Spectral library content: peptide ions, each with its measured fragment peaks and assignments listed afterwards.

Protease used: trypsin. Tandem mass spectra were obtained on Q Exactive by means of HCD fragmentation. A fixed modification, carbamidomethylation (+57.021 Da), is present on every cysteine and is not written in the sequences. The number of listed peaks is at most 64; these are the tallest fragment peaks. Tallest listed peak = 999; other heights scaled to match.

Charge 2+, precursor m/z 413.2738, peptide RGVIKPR
125.344 15
129.102 93
130.086 14
133.343 14
136.076 30
140.082 56
151.721 14
154.097 19
155.082 47
157.108 139 y1-H2O
158.092 28 y1-NH3
169.108 57
175.119 215 y1
187.085 15
197.103 58 b2-NH3
212.140 60
236.502 16
237.026 18
237.118 19
238.120 24
242.185 29 int(IK)
254.150 51
255.145 119 y2-NH3
268.175 21
271.720 16
272.172 114 y2
285.204 39 a3
296.173 33 b3-NH3
326.218 41 b6^2
335.223 46 y6^2
363.182 20
367.233 20
374.254 23
374.746 26
375.238 58
381.264 24
383.256 66
383.754 132
391.031 20
395.756 22
396.249 235
398.288 47 a4
400.266 52 y3
404.270 71 precursor-H2O^2
404.761 999 precursor-NH3^2
421.273 23
426.282 62 b4
443.308 89
513.352 68 y4
537.352 78 b5-NH3
554.376 223 b5
572.389 31
605.982 23
606.327 31
607.047 25
607.416 24
612.419 49 y5
651.433 38 b6
652.420 60 y6-NH3
661.326 21
668.452 32
669.439 304 y6
766.492 148
786.045 26
Match probability: 99%

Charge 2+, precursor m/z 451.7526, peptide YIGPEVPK
120.081 61
127.086 99 int(GP-CO)
129.102 133 y1-H2O
130.086 61 y1-NH3
132.081 19
136.076 999 imm Y
143.118 19 int(IG-CO)
147.044 18
147.113 136 y1
155.081 82 int(GP)
169.134 18 int(VP-CO)
171.112 17 int(IG)
173.128 17
175.119 39
183.113 23
185.165 30
187.086 28
197.129 20 int(VP)
199.181 38
201.123 16 int(EV-CO)
204.137 23
207.112 69
209.104 17
210.025 30
226.155 122 y2-H2O
227.102 55 int(PE)
229.118 48 int(EV)
244.165 906 y2
249.159 917 a2
256.129 21
258.159 44
260.195 18
266.113 17 int(GPE-H2O)
277.154 74 b2
284.124 360 int(GPE)
285.168 34 y5^2
286.157 46
291.167 34
313.679 18 y6^2
324.128 18
326.170 36 int(PEV)
337.699 17
343.234 76 y3
345.222 18
355.197 182
383.192 133 int(GPEV)
395.166 27
420.207 35
428.286 33
468.280 24
472.274 22 y4
474.301 24
482.272 23
496.274 31
519.278 34
569.330 51 y5
618.344 116
626.350 565 y6
626.456 17
642.355 19
733.279 17
739.432 83 y7
804.436 34
930.505 22
Match probability: 99%

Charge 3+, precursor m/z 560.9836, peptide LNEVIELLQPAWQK
129.102 52 y1-H2O
131.118 48
147.113 60 y1
159.092 376 imm W
169.097 112 int(PA)
170.060 53
183.113 53
185.165 54
199.181 49
201.123 73 int(EV-CO)
211.108 64 b2-NH3
215.139 54 int(IE-CO)
228.135 171 b2
229.118 51 int(EV)
239.151 47
242.150 120 int(LQ)
243.134 163 int(IE)
244.092 150 int(NE)
257.160 81 y2-H2O
258.123 81 int(AW)
258.146 163 y2-NH3
275.172 155 y2
298.118 62
315.144 102 int(WQ)
315.176 138 y5^2
340.151 61 b3-NH3
342.204 73 int(EVI)
343.161 213 int(NEV)
355.176 160 int(PAW)
356.218 90 int(IEL)
357.176 229 b3
370.198 115
372.203 80
411.224 69
425.240 51
438.214 101
439.218 115 b4-NH3
453.232 68
456.246 234 b4
461.250 197 y3
465.226 49
470.259 69
483.236 203 int(QPAW)
501.246 84
524.307 75
532.284 145 y4
568.264 61
569.331 87 b5
585.288 115
606.119 45
629.340 999 y5
653.352 52
681.344 150 b6-NH3
698.372 252 b6
731.440 47
739.387 107
740.373 275 y6-NH3
757.395 61 y6
794.434 67 b7-NH3
802.485 62
811.460 88 b7
870.487 45 y7
1683.750 59
1685.466 46
Match probability: 99%

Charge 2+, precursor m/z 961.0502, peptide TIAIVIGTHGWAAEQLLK
120.080 73
129.102 162 y1-H2O
130.086 99 y1-NH3
136.076 75
147.113 190 y1
157.133 84 int(IA-CO)
185.128 110 int(IA)
187.144 451 a2
197.128 72 b2-H2O
201.123 70
213.159 63 int(IV)
215.139 555 b2
260.196 137 y2
282.181 104
284.197 110 int(AIV)
286.176 999 b3
296.196 79
332.194 126
367.233 67
371.266 189 a4
373.281 65 y3
381.248 66 b4-H2O
385.244 138
399.259 466 b4
443.227 73
480.318 164 b5-H2O
498.328 232 b5
501.339 79 y4
529.254 72
558.255 130
644.337 289
655.843 64 y12^2
661.364 128
701.422 90 y6
712.387 101 y13^2
744.315 82
761.917 65 y14^2
772.453 130 y7
773.360 81
814.365 76
814.857 63
815.358 70
823.367 514
823.869 623
854.484 72
938.398 76
958.534 69 y8
1002.399 129
1015.561 245 y9
1051.491 136
1088.490 100
1089.463 75
1149.654 83
1152.617 185 y10
1164.584 120
1220.678 70 b12
1253.668 119 y11
1291.692 93
1310.685 454 y12
1423.769 253 y13
1522.834 228 y14
1548.786 71
1549.787 85
1645.733 63
Match probability: 99%